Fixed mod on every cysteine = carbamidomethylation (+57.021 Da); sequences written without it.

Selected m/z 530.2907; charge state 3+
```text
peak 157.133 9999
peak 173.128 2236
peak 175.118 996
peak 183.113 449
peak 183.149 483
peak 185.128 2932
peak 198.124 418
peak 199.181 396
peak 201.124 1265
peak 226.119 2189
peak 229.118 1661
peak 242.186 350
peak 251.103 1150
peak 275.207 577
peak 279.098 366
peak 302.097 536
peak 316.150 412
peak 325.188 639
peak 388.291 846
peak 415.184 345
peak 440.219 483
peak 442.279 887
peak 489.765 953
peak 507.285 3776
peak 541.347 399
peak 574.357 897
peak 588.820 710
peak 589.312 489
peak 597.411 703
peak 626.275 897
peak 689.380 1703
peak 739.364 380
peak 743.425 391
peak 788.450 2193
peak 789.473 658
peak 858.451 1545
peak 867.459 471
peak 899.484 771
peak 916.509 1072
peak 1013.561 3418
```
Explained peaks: 157.133 -> a2, 507.285 -> y9²⁺, 1013.561 -> y9, 185.128 -> b2, 788.450 -> y7, 226.119 -> internal PQ, 689.380 -> y6, 229.118 -> internal LD, 201.124 -> internal LD-CO, 251.103 -> internal DY-CO, 916.509 -> y8, 574.357 -> y5, 626.275 -> internal PQVDAD, 388.291 -> y3, 899.484 -> y8-NH3, 588.820 -> y10²⁺, 325.188 -> internal PQV, 275.207 -> y2, 302.097 -> internal DAD, 198.124 -> internal PQ-CO, 279.098 -> internal DY, 242.186 -> internal LK, 415.184 -> internal DADL
Likeliest peptide: AILDYPQVDADLKK (very strong, 99%)
Modifications: none | Elemental formula: C72H117N17O23 | Calculated mass: 1587.8508 Da | Error: -0.3 ppm | Share of listed intensity explained: 76% | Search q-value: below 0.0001 | Source protein: Phosphoenolpyruvate synthase (pps, Q1LNE0) | Residues: 529-542 | Neutral mass: 1587.850 Da

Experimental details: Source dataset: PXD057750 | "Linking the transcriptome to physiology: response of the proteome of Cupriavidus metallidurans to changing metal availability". This sample is of Cupriavidus metallidurans CH34 origin. Sample conditions: medium: Tris-buffered mineral salt medium with sodium gluconate. Enzymatic digestion was performed using trypsin. Acquisition: HCD on Orbitrap Exploris 480.